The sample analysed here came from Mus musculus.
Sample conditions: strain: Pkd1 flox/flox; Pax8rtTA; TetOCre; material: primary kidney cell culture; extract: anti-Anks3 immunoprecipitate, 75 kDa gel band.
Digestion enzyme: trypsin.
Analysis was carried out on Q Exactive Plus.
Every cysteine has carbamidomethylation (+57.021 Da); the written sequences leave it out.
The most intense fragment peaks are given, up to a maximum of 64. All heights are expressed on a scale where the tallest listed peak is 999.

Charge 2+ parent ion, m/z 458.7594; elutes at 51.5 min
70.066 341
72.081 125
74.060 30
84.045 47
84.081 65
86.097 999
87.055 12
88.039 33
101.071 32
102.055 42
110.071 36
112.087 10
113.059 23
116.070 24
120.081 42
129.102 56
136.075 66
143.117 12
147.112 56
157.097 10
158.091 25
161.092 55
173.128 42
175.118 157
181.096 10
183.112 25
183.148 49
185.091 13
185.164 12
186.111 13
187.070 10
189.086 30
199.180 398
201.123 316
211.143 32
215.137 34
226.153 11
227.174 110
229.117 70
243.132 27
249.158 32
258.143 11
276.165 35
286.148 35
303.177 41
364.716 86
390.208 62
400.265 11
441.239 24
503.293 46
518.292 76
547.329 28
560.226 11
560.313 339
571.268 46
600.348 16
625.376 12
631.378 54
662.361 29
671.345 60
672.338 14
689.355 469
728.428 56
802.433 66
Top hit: TSPLLETR
Estimated confidence: 0.65
What each peak is: 175.118 is y1, 276.165 is y2, 518.292 is y4, 631.378 is y5, 728.428 is y6, 364.716 is y6^2, 189.086 is b2, 158.091 is y1-NH3, 74.060 is a1, 161.092 is a2, 258.143 is a3, 70.066 is P immonium, 84.045 is E-H2O immonium, 86.097 is L/I immonium, 102.055 is E immonium, 112.087 is R-NH3 immonium